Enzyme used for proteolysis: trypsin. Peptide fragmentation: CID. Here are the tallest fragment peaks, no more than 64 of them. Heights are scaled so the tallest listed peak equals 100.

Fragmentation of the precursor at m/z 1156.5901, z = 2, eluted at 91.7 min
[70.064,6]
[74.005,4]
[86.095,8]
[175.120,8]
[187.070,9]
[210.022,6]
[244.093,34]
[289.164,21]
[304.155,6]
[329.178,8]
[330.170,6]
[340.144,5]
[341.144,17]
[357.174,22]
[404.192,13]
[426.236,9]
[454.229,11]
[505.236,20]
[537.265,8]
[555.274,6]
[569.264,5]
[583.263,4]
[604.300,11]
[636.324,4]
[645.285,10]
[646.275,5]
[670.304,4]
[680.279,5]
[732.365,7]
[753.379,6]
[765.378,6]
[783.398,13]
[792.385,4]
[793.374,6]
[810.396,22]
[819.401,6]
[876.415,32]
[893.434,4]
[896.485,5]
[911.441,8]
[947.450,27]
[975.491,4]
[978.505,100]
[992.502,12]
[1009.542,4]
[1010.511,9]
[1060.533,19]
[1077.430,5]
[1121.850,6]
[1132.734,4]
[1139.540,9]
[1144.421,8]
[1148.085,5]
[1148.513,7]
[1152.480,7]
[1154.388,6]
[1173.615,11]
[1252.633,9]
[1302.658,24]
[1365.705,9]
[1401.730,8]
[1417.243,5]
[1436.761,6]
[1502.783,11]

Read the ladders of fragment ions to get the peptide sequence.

The precursor sits at m/z 1156.5901 with charge 2+, so the neutral mass is 2311.166 Da.

y fragments, read from the C-terminus, starting with one water and one proton (19.018):
y1 175.120: +156.102 = R
y2 289.164: +114.044 = N
y3 404.192: +115.028 = D
y4 505.236: +101.044 = T
y5 604.300: +99.064 = V
y6 732.365: +128.065 = Q
y7 819.401: +87.036 = S
y8 876.415: +57.014 = G
y9 947.450: +71.035 = A
y10 1060.533: +113.083 = L/I
y11 1173.615: +113.082 = L/I
y12 1302.658: +129.043 = E
y13 1401.730: +99.072 = V
y14 1502.783: +101.053 = T
Last y -> MH+ (whole peptide): 809.39 = an unassigned stretch

b ladder, read from the N-terminal end, beginning with a proton (1.007):
b? 187.070: +186.063 = maybe W, or A + D, or E + G; order not shown
b? 244.093: +57.023 = G
b? 357.174: +113.081 = L/I
b? 454.229: +97.055 = P
b? 583.263: +129.034 = E
b? 810.396: +227.133 = maybe A + R, or L/I + N, or Q + V; order not shown
b? 911.441: +101.045 = T
b? 1010.511: +99.070 = V
b? 1139.540: +129.029 = E
b? 1252.633: +113.093 = L/I
b? 1365.705: +113.072 = L/I
b? 1436.761: +71.056 = A

These singly charged ions give only part of the sequence: <186.063>GLPE<227.133>TVELLAGSQVTDNR. Mass does not tell L from I, so L stands for either.

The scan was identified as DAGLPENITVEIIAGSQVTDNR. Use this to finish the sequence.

Gap 186.063 -> DA (186.064)
Gap 227.133 -> NI (227.127)
Total: 2311.166 Da calculated, 2311.166 Da from the precursor.

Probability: 99%
Peak assignments: 175.120: y1; 289.164: y2; 404.192: y3; 505.236: y4; 604.300: y5; 732.365: y6; 819.401: y7; 876.415: y8; 947.450: y9; 1060.533: y10; 1173.615: y11; 1302.658: y12; 1401.730: y13; 1502.783: y14; 978.505: y18(2+); 187.070: b2; 244.093: b3; 357.174: b4; 454.229: b5; 583.263: b6; 810.396: b8; 911.441: b9; 1010.511: b10; 1139.540: b11; 1252.633: b12; 1365.705: b13; 1436.761: b14; 680.279: b7-17; 792.385: b8-18; 793.374: b8-17; 893.434: b9-18; 992.502: b10-18; 329.178: a4; 426.236: a5; 555.274: a6; 1148.085: precursor-17(2+); 341.144: internal PEN; 70.064: P immonium; 86.095: L/I immonium